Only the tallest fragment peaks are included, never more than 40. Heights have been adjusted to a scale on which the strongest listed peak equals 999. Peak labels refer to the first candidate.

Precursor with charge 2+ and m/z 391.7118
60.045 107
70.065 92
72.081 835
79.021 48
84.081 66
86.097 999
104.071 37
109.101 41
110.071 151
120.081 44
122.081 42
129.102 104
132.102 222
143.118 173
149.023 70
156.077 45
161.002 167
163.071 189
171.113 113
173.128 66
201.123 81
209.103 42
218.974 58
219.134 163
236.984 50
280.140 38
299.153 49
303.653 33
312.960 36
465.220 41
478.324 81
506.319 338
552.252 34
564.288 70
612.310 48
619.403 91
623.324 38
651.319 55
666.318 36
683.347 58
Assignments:
m/z 60.045: immonium S
m/z 72.081: immonium V
m/z 86.097: immonium L/I
m/z 110.071: immonium H
m/z 132.102: y1
m/z 143.118: a2
m/z 171.113: b2
m/z 201.123: y2-H2O
m/z 209.103: internal-AH
m/z 219.134: y2
m/z 280.140: internal-AAH
m/z 564.288: b6
m/z 612.310: y6
m/z 623.324: a7
m/z 651.319: b7
m/z 666.318: y7-NH3
m/z 683.347: y7
Call: VAAHGQSL
How sure: probable
PTMs: none
Calculated monoisotopic mass: 781.4083 Da
Error: +1.0 ppm
Cleavages seen: 4 of 7
Organism: Homo sapiens
Precursor neutral mass: 781.409 Da

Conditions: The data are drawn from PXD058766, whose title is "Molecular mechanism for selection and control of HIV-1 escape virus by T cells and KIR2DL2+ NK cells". Species in the dataset: Homo sapiens and Human immunodeficiency virus 1. Experimental condition: strain: CD4.221-C*12:02; material: B lymphoblastoid cells; treatment: HIV-1 NL4-3 PolV472A infection; genotype: virus Pol V472A mutant; time: 3 days post infection; extract: HLA class I peptides (W6/32 immunoprecipitation); fraction: odd fraction pool. A protease was not used on the sample before the peptides were measured. Analysis was carried out on Q Exactive HF.